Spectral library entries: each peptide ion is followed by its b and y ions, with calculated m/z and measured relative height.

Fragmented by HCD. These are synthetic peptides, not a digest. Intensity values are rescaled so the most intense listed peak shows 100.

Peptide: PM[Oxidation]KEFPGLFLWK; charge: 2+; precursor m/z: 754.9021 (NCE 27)
147.11	19	y1+
245.10	91	b2+
333.19	63	y2+
373.19	30	b3+
446.28	22	y3+
458.73	2	b8++
502.23	31	b4+
532.27	16	b9++
588.81	22	b10++
593.34	19	y4+
632.86	27	y10++
649.30	43	b5+
681.85	18	b11++
706.38	48	y11++
763.45	8	y6+
803.38	1	b7+
860.50	100	y7+
916.46	9	b8+
1007.57	59	y8+
1063.53	13	b9+
1136.61	48	y9+
1176.61	26	b10+
1264.71	71	y10+
1362.69	7	b11+
1411.74	3	y11+

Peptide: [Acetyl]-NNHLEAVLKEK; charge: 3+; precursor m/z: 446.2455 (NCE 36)
147.11	36	y1+
202.63	2	y3++
259.17	10	y4++
271.10	2	b2+
276.16	84	y2+
308.71	6	y5++
325.65	2	b5++
344.22	3	y6++
404.25	78	y3+
408.16	100	b3+
465.29	2	y8++
517.33	92	y4+
521.25	61	b4+
533.82	4	y9++
590.84	2	y10++
616.40	15	y5+
650.29	76	b5+
687.44	13	y6+
721.33	39	b6+
816.48	6	y7+
820.39	4	b7+

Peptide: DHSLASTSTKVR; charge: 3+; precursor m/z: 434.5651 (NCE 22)
175.12	3	y1+
252.17	4	y4++
253.09	45	b2+
274.19	5	y2+
295.68	9	y5++
340.13	5	b3+
346.21	7	y6++
389.72	9	y7++
402.28	7	y3+
425.24	16	y8++
453.21	3	b4+
481.79	16	y9++
503.33	14	y4+
524.25	6	b5+
525.30	100	y10++
564.29	2	b11++
590.36	16	y5+
611.28	4	b6+
691.41	6	y6+
712.33	3	b7+
778.44	6	y7+
849.48	5	y8+

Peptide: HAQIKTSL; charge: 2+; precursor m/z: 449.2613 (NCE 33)
110.07	100	immonium H
132.10	14	y1+
209.10	68	b2+
219.13	35	y2+
289.67	2	b5++
320.18	5	y3+
337.16	38	b3+
340.20	27	b6++
383.71	16	b7++
448.28	21	y4+
450.25	49	b4+
561.36	8	y5+
578.34	19	b5+
679.39	5	b6+
689.42	7	y6+
760.46	12	y7+
766.42	2	b7+

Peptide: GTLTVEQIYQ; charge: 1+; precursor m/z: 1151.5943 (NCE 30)
147.08	51	y1+
310.14	100	y2+
373.21	63	b4+
472.28	46	b5+
601.32	44	b6+
729.38	50	b7+
842.46	34	b8+

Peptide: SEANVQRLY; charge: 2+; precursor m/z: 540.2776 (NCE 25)
182.08	19	y1+
217.08	80	b2+
288.12	32	b3+
295.17	14	y2+
393.20	19	b7++
402.16	12	b4+
449.74	11	b8++
451.27	22	y3+
501.23	12	b5+
579.32	71	y4+
678.39	34	y5+
785.39	14	b7+
792.44	57	y6+
863.47	100	y7+
898.47	16	b8+

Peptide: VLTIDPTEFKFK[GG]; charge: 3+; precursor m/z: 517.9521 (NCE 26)
213.16	87	b2+
261.16	10	y1+
314.21	21	b3+
342.20	10	y4++
408.22	14	y2+
427.29	3	b4+
457.24	3	y6++
505.77	100	y7++
536.32	18	y3+
542.32	14	b5+
563.28	81	y8++
619.82	11	y9++
670.35	73	y10++
683.39	61	y4+
726.89	20	y11++
812.43	41	y5+
913.48	14	y6+
1010.53	60	y7+
1125.56	49	y8+

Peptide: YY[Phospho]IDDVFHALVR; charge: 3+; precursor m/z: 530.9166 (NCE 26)
175.12	10	y1+
274.19	3	y2+
298.19	50	y5++
371.72	21	y6++
387.27	15	y3+
407.10	60	b2+
421.26	23	y7++
458.31	63	y4+
478.77	19	y8++
520.18	11	b3+
536.28	50	y9++
567.22	28	b8++
592.82	100	y10++
595.37	54	y5+
602.74	10	b9++
635.21	10	b4+
708.82	3	b11++
714.34	67	y11++
742.44	26	y6+
750.24	27	b5+
849.31	18	b6+
996.38	4	b7+

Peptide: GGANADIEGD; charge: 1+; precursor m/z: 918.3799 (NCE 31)
186.09	59	b3+
300.13	29	b4+
320.11	20	y3+
371.17	48	b5+
486.19	100	b6+
599.28	87	b7+

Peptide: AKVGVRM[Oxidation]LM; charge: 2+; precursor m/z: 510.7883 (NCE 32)
150.06	3	y1+
200.14	53	b2+
263.14	1	y2+
299.21	23	b3+
356.23	2	b4+
379.72	1	b7++
411.22	2	y7++
436.26	4	b8++
455.30	1	b5+
475.27	21	y8++
566.28	7	y4+
611.40	2	b6+
665.35	6	y5+
722.37	81	y6+
758.43	27	b7+
821.44	100	y7+
871.52	2	b8+

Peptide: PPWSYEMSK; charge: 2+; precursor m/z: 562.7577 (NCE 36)
147.11	49	y1+
195.11	7	b2+
234.14	57	y2+
365.19	37	y3+
381.19	10	b3+
468.22	12	b4+
494.23	18	y4+
514.23	43	y8++
631.29	17	b5+
657.29	23	y5+
744.32	100	y6+
760.33	59	b6+
891.37	15	b7+
930.40	70	y7+
1027.46	54	y8+

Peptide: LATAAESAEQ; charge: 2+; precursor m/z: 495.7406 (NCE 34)
147.08	100	y1+
185.13	15	b2+
276.12	9	y2+
286.18	8	b3+
347.16	2	y3+
357.21	5	b4+
428.25	4	b5+
434.19	4	y4+
557.29	2	b6+
644.33	2	b7+
715.36	1	b8+

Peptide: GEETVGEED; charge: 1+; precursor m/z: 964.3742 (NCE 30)
134.04	7	y1+
187.07	100	b2+
263.09	19	y2+
316.11	64	b3+
417.16	57	b4+
516.23	16	b5+
548.22	29	y5+

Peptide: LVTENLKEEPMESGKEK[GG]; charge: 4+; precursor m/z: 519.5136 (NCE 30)
213.16	43	b2+
259.65	2	y3++
261.16	2	y1+
314.21	6	b3+
331.68	11	y5++
464.26	2	b8++
510.24	22	y8++
518.29	13	y3+
528.78	22	b9++
557.29	5	b5+
575.31	40	y4+
577.31	19	b10++
621.63	3	y15+++
662.35	100	y5+
670.38	4	b6+
703.34	7	y11++
759.88	5	y12++
791.39	61	y6+
816.90	25	y13++
843.42	2	b15++
881.42	11	y14++
922.43	9	y7+
927.51	5	b8+
931.94	6	y15++
1019.48	9	y8+
1056.56	13	b9+
1277.57	3	y10+